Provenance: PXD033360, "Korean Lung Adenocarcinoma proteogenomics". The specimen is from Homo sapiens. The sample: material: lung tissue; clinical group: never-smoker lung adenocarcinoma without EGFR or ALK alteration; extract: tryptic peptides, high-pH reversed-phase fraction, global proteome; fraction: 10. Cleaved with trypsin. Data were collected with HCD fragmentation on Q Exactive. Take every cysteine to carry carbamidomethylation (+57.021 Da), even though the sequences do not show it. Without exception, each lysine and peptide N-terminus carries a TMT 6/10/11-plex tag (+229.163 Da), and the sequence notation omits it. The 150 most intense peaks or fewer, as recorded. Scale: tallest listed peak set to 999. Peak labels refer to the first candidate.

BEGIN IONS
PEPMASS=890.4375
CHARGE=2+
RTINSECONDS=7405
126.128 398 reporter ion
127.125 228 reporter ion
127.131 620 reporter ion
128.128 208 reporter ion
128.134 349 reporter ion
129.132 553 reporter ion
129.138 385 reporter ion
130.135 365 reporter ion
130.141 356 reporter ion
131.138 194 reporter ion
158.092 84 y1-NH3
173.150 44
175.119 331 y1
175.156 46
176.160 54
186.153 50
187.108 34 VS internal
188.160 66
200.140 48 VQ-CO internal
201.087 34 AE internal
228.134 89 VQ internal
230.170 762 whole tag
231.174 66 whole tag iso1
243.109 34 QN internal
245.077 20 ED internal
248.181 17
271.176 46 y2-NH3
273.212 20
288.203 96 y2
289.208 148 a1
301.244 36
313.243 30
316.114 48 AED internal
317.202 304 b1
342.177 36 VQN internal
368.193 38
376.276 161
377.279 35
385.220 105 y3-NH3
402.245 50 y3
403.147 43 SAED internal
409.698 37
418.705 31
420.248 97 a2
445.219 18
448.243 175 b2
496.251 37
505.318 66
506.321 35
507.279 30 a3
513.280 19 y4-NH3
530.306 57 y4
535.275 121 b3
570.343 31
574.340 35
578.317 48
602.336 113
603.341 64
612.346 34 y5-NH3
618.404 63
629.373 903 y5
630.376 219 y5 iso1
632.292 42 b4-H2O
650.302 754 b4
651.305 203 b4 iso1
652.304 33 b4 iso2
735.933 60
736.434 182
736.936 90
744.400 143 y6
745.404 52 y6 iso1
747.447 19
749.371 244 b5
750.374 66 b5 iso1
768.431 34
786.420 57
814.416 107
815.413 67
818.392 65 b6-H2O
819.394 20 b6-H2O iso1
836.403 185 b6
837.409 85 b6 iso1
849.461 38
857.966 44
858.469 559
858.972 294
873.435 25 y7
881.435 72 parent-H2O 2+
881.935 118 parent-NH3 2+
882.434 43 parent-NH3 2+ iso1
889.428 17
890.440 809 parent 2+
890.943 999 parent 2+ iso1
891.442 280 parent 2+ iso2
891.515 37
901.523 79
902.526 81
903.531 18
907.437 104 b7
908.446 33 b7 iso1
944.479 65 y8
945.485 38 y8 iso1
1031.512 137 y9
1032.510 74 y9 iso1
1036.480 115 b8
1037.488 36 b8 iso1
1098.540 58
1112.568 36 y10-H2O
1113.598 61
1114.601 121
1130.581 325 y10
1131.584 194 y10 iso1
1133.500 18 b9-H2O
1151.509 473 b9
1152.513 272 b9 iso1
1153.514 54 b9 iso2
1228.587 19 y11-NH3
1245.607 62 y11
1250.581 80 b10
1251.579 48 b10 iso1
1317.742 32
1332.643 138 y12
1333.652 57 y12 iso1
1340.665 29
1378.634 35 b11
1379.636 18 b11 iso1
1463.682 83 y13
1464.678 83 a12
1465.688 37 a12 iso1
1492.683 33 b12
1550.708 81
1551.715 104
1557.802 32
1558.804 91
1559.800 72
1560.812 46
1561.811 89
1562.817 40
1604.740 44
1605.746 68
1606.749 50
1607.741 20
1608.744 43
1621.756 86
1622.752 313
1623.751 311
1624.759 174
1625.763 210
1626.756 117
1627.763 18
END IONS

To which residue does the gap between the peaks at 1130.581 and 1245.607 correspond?
Gap of 115.026 observed, consistent with residue mass 115.027 for aspartate (D).

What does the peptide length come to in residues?
Residues: 14.

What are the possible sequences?
#1 SMSDVSAEDVQNLR (confidence 99%)

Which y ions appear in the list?
y1, y2, y3, y4, y5, y6, y7, y8, y9, y10, y11, y12 and y13.

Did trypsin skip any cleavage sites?
No missed cleavages.